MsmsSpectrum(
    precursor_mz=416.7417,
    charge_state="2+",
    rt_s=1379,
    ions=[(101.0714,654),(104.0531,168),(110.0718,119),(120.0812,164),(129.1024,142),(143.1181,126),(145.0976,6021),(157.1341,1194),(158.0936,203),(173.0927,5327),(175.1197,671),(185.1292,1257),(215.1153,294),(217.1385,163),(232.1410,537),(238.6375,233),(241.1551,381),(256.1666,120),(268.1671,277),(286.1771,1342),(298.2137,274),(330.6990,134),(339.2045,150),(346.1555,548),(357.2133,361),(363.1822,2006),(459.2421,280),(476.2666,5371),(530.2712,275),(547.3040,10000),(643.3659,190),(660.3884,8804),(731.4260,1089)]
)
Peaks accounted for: 104.0531 (imm M), 145.0976 (a2), 157.1341 (internal-AL-CO), 158.0936 (y1-NH3), 173.0927 (b2), 175.1197 (y1), 185.1292 (internal-AL), 215.1153 (y2-NH3), 232.1410 (y2), 238.6375 (y4^2), 256.1666 (internal-ALA), 268.1671 (b3-H2O), 286.1771 (b3), 298.2137 (internal-LAL), 330.6990 (y6^2), 339.2045 (b4-H2O), 346.1555 (y3-NH3), 357.2133 (b4), 363.1822 (y3), 459.2421 (y4-NH3), 476.2666 (y4), 547.3040 (y5), 643.3659 (y6-NH3), 660.3884 (y6), 731.4260 (y7)
Proposed peptides:
1. TALALMGR - secure, 99%
Modifications: none
Molecular formula: C35H65N11O10S
Theoretical neutral mass: 831.4637 Da
Precursor mass error: +6.2 ppm
Intensity explained: 96%
Backbone bonds with an ion: 7 of 7
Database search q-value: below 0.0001
Protein match: 4-hydroxy-tetrahydrodipicolinate synthase (dapA, Q72AX2)
Taxon: Nitratidesulfovibrio vulgaris
Precursor neutral mass: 831.469 Da
Residues the ladder does not order: none

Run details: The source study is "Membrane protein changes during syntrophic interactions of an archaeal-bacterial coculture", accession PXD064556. Species listed for the study: Nitratidesulfovibrio vulgaris str. Hildenborough and Methanococcus maripaludis S2. Sample details: material: whole cells; medium: CCMA medium, anaerobic, 37 °C; time: stationary phase. The digestion used trypsin. Acquisition details: instrument Orbitrap Exploris 480, fragmentation HCD.